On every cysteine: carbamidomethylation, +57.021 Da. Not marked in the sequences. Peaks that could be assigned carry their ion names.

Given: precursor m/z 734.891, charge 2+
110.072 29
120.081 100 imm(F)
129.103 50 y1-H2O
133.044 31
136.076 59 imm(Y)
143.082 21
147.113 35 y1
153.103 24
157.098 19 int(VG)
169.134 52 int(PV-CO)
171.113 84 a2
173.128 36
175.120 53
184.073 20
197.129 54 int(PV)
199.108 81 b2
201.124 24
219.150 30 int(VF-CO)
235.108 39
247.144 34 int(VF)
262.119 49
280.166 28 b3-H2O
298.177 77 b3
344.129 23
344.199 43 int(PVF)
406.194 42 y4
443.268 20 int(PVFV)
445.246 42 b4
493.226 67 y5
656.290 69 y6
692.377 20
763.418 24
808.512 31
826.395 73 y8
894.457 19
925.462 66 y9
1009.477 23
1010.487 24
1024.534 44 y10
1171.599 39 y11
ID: TPVFVVGIYSGSDK (almost certain, 99%)
Modified residues: none | Elemental formula: C68H105N15O21 | Monoisotopic mass: 1467.7609 Da | Cleavages seen: 9 of 13 | Protein: Large ribosomal subunit protein mL44 (mrpl3, Q7SA88) | Protein positions: 366-379

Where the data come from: The sample comes from Neurospora crassa. Sample conditions: strain: FGSC 2489; genotype: wild type; medium: Vogel's salts, pre-grown on 2% sucrose; treatment: cellobiose; dose: 0.5%; time: 2 minute. Proteins were proteolysed with trypsin. Spectrometer: Q Exactive.